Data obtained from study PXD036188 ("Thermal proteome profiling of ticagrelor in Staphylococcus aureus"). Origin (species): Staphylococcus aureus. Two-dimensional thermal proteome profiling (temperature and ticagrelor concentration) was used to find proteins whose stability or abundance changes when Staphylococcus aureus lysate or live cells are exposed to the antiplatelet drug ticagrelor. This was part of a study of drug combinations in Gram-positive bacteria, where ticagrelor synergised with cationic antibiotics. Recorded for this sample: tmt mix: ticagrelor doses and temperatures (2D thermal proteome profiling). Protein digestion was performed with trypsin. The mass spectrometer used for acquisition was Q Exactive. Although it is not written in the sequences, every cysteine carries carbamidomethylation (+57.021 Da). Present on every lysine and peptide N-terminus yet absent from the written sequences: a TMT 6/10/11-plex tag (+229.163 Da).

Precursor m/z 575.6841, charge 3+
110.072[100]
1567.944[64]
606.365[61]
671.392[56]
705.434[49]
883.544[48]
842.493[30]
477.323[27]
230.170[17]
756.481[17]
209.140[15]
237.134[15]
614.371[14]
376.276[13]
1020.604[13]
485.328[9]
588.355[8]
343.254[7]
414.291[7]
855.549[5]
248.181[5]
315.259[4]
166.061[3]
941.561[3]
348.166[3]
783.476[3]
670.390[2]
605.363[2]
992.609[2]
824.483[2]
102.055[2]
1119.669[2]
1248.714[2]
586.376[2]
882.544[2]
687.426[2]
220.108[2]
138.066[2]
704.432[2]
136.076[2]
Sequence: IAAEGLVHVETK
Probability correct: 99%
Chemical formula: C72[13C]8H135N17[15N]2O22; Monoisotopic mass: 1724.0238 Da; Mass error: +3.9 ppm; Backbone bonds with an ion: 11 of 11; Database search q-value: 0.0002; Protein match: Elongation factor Ts (tsf, P64054); Position in protein: 56-67; Observed mass: 1724.030 Da; Residues the ladder does not order: none
Peaks accounted for: 376.28 y1 | 477.32 y2 | 606.37 y3 | 705.43 y4 | 842.49 y5 | 941.56 y6 | 343.25 b1 | 414.29 b2 | 485.33 b3 | 614.37 b4 | 671.39 b5 | 883.54 b7 | 1020.60 b8 | 1119.67 b9 | 1248.71 b10 | 588.36 y3-H2O | 687.43 y4-H2O | 824.48 y5-H2O | 315.26 a1 | 586.38 a4 | 855.55 a7 | 992.61 a8 | 209.14 internal-VH-CO | 237.13 internal-VH | 102.06 immonium E | 110.07 immonium H | 230.17 cleaved tag